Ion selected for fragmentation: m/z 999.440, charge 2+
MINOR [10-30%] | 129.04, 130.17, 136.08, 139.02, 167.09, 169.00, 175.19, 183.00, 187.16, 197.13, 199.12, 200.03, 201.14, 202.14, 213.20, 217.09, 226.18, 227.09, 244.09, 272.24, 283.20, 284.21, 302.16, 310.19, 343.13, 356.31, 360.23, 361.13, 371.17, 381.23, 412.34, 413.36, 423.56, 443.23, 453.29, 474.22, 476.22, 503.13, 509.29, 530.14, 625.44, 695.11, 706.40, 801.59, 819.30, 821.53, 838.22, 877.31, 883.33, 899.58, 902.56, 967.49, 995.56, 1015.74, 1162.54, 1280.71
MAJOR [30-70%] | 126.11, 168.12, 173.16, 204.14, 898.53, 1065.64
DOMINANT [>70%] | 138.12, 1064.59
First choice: TVTSSGSSEPS(ph)PPEVDVSR, probability 0.95
Modifications: phosphorylation on S11
Molecular formula: C78H129N22O37P
Monoisotopic mass: 1996.8627 Da
Matched intensity: 30%
Bond coverage: 6 of 18
From protein: F-box only protein 38 (Fbxo38, Q8BMI0)
Position in protein: 736-754
Precursor neutral mass: 1996.865 Da
Marked peaks: 173.16 [a2], 175.19 [y1], 201.14 [b2], 284.21 [b3-18], 302.16 [b3], 361.13 [y3 or a4], 371.17 [b4-18], 476.22 [y4 or b5], 801.59 [y7], 898.53 [y8], 967.49 [y9-98], 1064.59 [y10-98], 1162.54 [y10], 1280.71 [y12-98]

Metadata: This one is from Mus musculus. Measurements were performed with Orbitrap Fusion Lumos as the instrument. Fragment tolerance: 0.5 m/z.